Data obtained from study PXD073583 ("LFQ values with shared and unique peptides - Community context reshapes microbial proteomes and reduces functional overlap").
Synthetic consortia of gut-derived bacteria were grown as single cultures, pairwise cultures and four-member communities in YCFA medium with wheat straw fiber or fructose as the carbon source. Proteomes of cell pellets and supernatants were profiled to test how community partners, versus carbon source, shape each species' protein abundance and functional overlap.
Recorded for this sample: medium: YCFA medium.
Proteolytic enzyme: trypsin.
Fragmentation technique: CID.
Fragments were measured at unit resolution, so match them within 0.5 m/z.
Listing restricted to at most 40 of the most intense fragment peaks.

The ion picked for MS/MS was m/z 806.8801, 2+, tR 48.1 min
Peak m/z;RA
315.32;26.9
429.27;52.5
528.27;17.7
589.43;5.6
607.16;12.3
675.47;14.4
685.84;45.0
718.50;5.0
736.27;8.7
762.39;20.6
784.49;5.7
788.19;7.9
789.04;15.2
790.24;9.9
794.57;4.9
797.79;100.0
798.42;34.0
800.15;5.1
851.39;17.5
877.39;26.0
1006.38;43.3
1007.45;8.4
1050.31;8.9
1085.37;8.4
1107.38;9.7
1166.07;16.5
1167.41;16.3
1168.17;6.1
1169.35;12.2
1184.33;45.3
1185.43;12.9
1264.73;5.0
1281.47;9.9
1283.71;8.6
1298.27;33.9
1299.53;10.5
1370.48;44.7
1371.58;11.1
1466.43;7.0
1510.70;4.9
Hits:
- LESNYEN(deam)SFVNPAK (almost certain)
Molecular formula: C71H105N17O26; Bond coverage: 11 of 13; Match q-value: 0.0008; Neutral mass: 1611.746 Da; Stretches of unproven order: L1-E2, P12-A13
Annotation: y3 315.32; y4 429.27; y5 528.27; y6 675.47; y7 762.39; y8 877.39; y9 1006.38; y10 1169.35; y11 1283.71; y12 1370.48; y12 2+ 685.84; b5 607.16; b6 736.27; b7 851.39; b9 1085.37; b10 1184.33; b11 1298.27; b13 1466.43; b5-H2O 589.43; b6-H2O 718.50; b10-NH3 1167.41; b11-NH3 1281.47; parent-H2O 2+ 797.79; y9 M+1 1007.45; b10 M+1 1185.43; y12 M+1 1371.58